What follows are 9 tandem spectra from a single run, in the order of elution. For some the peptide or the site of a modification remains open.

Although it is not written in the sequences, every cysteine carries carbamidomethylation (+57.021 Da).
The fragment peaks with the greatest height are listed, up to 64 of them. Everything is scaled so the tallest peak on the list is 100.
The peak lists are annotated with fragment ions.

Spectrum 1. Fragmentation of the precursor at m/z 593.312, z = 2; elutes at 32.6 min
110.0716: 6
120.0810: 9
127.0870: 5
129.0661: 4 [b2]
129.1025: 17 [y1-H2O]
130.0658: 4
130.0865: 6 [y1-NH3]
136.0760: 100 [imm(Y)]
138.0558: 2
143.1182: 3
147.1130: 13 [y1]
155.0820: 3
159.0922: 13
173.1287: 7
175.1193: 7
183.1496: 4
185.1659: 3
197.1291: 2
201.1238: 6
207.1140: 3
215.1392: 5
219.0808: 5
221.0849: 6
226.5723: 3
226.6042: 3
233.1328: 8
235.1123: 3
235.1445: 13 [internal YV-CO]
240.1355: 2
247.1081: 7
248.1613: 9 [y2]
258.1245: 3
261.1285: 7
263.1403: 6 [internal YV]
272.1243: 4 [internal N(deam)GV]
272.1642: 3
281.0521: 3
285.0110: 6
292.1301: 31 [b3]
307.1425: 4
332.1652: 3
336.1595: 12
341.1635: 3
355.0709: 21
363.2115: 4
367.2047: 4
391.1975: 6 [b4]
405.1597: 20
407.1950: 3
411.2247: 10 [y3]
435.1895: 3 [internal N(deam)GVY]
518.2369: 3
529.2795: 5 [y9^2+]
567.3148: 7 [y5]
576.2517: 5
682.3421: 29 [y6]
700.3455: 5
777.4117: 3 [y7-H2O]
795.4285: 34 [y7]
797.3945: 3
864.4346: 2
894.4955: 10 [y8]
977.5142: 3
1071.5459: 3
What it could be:
- GAYVIN(deam)GVYTK (99%)
Backbone bonds with an ion: 8 of 10

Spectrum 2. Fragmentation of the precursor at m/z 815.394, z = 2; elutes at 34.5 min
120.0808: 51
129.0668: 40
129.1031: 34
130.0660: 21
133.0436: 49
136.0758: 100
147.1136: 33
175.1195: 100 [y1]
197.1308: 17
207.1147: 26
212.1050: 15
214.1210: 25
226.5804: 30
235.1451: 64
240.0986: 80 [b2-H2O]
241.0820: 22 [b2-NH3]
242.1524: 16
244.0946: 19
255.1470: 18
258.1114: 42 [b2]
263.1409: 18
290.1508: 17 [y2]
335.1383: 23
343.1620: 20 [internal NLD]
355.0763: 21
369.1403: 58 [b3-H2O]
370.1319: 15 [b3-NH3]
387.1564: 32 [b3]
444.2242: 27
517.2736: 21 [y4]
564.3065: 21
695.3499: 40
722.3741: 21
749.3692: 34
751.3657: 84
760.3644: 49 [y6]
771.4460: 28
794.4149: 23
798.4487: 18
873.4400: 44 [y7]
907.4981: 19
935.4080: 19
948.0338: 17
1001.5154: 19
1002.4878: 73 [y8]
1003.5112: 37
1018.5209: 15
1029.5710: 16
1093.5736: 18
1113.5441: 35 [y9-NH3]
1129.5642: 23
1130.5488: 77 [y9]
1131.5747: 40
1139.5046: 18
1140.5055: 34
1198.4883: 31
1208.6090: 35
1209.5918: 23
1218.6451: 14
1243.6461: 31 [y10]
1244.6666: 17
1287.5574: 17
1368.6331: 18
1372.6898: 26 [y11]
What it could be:
- EQEIQQ(deam)LNENLDR (85%)
- EQEIQ(deam)QLNENLDR (10%)
The fragments leave the site open.
Backbone bonds with an ion: 9 of 12

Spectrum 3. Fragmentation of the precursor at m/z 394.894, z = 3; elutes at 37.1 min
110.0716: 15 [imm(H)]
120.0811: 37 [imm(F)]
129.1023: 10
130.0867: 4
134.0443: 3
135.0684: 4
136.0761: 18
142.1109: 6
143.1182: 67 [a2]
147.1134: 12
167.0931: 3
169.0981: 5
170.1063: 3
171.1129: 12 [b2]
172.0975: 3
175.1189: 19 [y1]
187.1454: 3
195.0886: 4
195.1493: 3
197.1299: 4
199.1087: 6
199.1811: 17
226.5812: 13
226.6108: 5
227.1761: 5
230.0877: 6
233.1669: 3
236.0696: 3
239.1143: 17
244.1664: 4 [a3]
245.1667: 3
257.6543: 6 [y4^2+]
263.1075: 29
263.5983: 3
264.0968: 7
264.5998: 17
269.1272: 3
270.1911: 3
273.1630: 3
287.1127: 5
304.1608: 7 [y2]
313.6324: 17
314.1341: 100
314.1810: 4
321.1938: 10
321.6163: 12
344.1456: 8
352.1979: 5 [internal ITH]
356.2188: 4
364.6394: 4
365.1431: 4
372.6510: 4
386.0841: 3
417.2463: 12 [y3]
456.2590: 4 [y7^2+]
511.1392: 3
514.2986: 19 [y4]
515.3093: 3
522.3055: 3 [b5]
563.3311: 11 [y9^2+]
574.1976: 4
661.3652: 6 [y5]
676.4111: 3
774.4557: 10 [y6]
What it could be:
- GITHLFPIQ(deam)R (99%)
Backbone bonds with an ion: 9 of 9

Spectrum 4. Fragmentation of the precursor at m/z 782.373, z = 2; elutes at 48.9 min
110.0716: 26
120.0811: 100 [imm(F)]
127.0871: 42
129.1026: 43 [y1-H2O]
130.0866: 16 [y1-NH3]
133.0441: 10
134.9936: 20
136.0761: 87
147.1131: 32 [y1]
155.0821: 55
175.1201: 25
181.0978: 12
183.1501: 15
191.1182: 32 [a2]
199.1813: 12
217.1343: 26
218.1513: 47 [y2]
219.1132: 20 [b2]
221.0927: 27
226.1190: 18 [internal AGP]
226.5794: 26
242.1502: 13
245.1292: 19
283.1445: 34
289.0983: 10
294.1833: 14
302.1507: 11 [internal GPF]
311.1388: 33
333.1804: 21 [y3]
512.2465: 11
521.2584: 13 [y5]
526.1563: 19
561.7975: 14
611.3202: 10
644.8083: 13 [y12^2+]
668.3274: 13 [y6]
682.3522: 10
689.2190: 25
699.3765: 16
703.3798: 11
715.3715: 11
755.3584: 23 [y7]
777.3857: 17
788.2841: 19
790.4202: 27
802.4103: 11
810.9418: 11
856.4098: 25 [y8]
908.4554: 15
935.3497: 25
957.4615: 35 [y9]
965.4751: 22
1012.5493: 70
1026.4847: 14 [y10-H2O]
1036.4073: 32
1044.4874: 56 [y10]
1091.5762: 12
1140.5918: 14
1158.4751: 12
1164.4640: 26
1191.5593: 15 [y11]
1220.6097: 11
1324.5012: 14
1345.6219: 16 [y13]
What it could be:
- FAGPFSTTSFSTN(deam)AK (99%)
Backbone bonds with an ion: 12 of 14

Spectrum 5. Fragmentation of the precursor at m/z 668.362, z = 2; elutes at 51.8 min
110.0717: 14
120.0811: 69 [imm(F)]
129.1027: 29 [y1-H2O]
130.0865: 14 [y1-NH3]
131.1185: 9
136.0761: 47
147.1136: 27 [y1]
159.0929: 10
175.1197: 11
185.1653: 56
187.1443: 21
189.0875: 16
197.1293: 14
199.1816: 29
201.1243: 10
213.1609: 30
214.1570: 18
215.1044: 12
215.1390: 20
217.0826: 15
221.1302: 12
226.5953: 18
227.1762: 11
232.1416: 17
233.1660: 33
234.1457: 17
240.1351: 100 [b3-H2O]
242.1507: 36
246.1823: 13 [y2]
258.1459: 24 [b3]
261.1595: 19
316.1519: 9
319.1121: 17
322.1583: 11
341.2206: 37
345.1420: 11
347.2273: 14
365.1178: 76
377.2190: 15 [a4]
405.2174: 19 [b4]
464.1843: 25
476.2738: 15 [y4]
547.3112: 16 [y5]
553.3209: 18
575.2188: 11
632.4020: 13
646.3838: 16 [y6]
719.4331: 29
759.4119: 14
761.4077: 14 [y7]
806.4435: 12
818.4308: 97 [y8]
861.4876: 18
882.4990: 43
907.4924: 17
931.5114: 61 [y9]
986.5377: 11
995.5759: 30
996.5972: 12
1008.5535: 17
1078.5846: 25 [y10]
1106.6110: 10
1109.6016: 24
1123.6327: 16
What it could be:
- GSLFLGDVATQ(deam)VK (98%)
Backbone bonds with an ion: 9 of 12

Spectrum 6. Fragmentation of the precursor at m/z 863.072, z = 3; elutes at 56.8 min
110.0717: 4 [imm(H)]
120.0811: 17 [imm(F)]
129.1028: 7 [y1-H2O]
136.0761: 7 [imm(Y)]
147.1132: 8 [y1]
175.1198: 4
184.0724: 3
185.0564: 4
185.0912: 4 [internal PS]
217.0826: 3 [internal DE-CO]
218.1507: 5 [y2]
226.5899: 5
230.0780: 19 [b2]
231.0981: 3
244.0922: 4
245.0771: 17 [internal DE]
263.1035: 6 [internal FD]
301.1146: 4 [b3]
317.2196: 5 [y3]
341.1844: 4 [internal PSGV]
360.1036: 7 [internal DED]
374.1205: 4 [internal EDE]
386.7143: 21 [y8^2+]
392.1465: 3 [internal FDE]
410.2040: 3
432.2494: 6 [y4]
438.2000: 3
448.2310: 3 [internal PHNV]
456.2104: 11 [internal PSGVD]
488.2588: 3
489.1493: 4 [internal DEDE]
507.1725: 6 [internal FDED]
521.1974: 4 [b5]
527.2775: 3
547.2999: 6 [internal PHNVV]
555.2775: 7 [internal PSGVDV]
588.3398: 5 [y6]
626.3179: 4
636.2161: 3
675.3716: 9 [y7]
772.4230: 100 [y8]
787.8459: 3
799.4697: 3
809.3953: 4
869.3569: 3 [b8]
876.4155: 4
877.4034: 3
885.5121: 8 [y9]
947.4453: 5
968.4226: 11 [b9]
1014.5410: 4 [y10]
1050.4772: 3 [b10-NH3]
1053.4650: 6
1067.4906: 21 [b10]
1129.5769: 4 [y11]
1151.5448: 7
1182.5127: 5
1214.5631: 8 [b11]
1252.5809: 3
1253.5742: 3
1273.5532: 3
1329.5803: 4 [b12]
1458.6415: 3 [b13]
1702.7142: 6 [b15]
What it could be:
- N(deam)NAGYPHNVVFDEDEIPSGVDVAK (70%)
- NN(deam)AGYPHNVVFDEDEIPSGVDVAK (30%)
The fragments leave the site open.
Organism: Arabidopsis thaliana

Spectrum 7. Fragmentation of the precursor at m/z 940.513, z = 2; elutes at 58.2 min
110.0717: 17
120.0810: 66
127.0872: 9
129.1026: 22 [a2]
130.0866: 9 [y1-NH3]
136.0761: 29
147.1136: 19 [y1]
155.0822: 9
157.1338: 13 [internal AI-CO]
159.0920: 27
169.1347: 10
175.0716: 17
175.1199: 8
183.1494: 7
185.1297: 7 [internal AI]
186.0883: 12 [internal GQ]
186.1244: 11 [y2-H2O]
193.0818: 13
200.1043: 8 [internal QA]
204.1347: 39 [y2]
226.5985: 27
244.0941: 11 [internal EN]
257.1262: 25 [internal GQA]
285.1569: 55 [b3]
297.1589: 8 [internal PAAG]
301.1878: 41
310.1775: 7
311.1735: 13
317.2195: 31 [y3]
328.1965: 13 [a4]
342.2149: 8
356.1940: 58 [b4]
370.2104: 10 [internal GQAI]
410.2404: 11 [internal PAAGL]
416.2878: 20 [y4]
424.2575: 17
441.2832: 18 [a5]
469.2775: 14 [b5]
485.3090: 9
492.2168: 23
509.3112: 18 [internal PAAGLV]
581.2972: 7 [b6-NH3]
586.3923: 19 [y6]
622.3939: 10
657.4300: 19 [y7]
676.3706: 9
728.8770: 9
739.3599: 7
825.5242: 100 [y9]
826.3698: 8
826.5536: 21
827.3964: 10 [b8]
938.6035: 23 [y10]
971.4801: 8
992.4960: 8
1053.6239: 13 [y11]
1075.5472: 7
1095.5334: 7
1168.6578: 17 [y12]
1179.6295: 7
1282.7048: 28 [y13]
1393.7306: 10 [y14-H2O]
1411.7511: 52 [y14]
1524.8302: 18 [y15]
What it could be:
- VGQAIENN(deam)DLPAAGLVLGK (98%)
Backbone bonds with an ion: 14 of 18

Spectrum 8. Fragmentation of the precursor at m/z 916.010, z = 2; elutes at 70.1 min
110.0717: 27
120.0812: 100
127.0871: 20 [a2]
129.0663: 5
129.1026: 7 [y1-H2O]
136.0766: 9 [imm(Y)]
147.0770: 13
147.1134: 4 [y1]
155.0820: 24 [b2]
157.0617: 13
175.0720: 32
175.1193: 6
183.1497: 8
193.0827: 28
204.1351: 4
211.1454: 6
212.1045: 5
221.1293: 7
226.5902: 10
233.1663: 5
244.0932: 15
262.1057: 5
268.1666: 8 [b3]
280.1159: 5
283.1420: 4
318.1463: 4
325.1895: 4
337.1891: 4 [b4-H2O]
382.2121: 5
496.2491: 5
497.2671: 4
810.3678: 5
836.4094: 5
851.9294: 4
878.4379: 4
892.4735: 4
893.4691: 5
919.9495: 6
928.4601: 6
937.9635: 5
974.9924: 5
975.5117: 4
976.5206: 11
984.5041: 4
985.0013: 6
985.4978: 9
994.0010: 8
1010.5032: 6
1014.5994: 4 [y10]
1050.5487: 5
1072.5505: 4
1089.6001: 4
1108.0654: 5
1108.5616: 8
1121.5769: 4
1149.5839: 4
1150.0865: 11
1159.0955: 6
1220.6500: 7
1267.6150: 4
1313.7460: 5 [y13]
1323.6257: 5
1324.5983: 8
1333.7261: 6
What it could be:
- GPISYADIIQLAGQSAVK (45%)

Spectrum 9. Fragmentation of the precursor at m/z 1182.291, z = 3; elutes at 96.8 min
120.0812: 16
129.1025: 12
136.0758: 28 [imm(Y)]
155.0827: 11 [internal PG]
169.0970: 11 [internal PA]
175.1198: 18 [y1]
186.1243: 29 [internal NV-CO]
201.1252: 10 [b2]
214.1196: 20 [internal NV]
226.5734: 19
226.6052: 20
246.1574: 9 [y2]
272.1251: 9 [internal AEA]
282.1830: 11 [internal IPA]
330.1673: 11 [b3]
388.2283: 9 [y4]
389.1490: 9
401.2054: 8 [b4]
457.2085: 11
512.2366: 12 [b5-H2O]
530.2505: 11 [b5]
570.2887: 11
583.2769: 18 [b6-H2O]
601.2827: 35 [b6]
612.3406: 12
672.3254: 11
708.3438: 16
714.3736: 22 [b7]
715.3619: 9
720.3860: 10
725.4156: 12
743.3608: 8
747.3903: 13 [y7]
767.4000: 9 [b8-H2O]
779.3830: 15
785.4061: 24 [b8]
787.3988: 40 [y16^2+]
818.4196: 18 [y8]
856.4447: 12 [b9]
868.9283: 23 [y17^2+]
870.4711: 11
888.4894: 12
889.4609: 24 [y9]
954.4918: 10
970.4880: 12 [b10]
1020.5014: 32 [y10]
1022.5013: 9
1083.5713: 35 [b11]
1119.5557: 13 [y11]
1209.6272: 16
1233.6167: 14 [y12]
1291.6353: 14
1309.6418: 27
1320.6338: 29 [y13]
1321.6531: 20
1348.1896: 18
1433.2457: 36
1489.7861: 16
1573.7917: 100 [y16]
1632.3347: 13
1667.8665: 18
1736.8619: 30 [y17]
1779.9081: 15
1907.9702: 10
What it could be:
- SLEAEAIAANIPALTTAGIYPGVSNVMAAEMVAAAR picked at isotope +1 (99%)
Backbone bonds with an ion: 22 of 35

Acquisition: The biological material was derived from Arabidopsis thaliana. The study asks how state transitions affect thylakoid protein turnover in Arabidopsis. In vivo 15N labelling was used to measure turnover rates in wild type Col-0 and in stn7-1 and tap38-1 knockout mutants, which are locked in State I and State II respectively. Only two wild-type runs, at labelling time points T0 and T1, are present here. Sample details: strain: Col-0; genotype: wild type; treatment: 15N metabolic labelling. Proteins were cut into peptides with trypsin. Acquired on Orbitrap Exploris 240 with HCD.